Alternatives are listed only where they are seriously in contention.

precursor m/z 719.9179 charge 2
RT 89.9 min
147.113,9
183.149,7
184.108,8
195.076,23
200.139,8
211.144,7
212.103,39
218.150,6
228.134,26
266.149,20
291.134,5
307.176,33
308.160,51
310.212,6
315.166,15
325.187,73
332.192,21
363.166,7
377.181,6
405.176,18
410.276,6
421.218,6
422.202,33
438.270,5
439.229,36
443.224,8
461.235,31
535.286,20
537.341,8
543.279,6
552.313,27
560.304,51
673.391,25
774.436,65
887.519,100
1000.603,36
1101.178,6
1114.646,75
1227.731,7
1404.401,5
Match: NPLNILTIVENAK
Probability correct: 0.99
Matched intensity: 91% | Cleavages seen: 11 of 12 | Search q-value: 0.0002 | Protein: Thiazole synthase (thiG, A0A2K8U2L7) | Protein positions: 175-187 | Protein's organism: Candidatus Thiodictyon | Neutral mass: 1437.821 Da
Marked peaks: 147.113 y1, 183.149 int PL-CO, 184.108 a2, 195.076 b2-NH3, 200.139 y2-H2O, 211.144 int PL, 212.103 b2, 218.150 y2, 228.134 int LN, 307.176 b3-H2O, 308.160 b3-NH3, 315.166 y3-NH3, 325.187 b3, 332.192 y3, 421.218 b4-H2O, 422.202 b4-NH3, 438.270 int PLNI, 439.229 b4, 443.224 y4-H2O, 461.235 y4, 535.286 b5-NH3, 543.279 y5-NH3, 552.313 b5, 560.304 y5, 673.391 y6, 774.436 y7, 887.519 y8, 1000.603 y9, 1114.646 y10, 1227.731 y11

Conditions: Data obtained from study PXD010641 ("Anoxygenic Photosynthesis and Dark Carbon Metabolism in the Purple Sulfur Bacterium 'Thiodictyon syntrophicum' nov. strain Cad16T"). The sample comes from Candidatus Thiodictyon syntrophicum str. Cad16. Proteolysis was carried out with trypsin. The instrument was Q Exactive, and the fragmentation method was HCD.